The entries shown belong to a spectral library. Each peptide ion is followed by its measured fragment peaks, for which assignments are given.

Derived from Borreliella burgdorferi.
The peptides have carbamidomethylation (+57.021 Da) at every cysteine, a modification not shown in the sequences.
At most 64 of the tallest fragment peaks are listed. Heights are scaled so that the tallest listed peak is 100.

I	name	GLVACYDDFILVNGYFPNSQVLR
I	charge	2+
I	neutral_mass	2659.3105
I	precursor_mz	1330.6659
# mass	norm. int.	assignment
109.577	3
119.195	3
120.081	3	imm F
121.339	4
132.518	3
139.148	4
148.717	4
150.947	5
171.113	5	b2
172.726	4
175.119	11	y1
178.209	62
194.867	4
200.259	5
235.979	5
270.181	15	b3
296.960	5
306.803	6
327.353	5
402.183	6
510.164	6	internal ACYD
554.156	9	internal CYDD
633.383	6
701.225	7
716.401	6	y6
793.529	6
813.459	79	y7
960.527	38	y8
1041.435	10	b9
1123.587	11	y9
1180.613	40	y10
1277.639	11	y11-17
1294.655	100	y11
1393.722	59	y12
1506.805	84	y13
1619.888	32	y14
1766.951	14	y15
1767.970	18	y15 iso1
1854.136	7
1883.996	7
1997.016	14	y17
END
Probability: 0.99

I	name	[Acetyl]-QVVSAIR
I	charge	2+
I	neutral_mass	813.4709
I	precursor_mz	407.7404
# mass	norm. int.	assignment
70.067	5
72.082	72	imm V
84.046	21	imm Q-17
84.082	42
86.098	100	imm L/I
88.041	4
89.067	4
89.072	38
101.072	17	imm Q
110.073	6
115.088	3
120.082	4
129.104	41
130.087	3
136.077	4
157.135	11
166.052	12
175.120	4	y1
182.130	3
183.078	23
183.115	12
185.132	3
185.167	19
187.074	4
199.253	2
200.105	29
201.126	4
244.095	7
266.386	3
288.206	11	y2
300.156	3
315.133	3
415.185	3
416.303	10
494.120	3
545.345	10	y5
644.416	6	y6
END
Probability: 0.99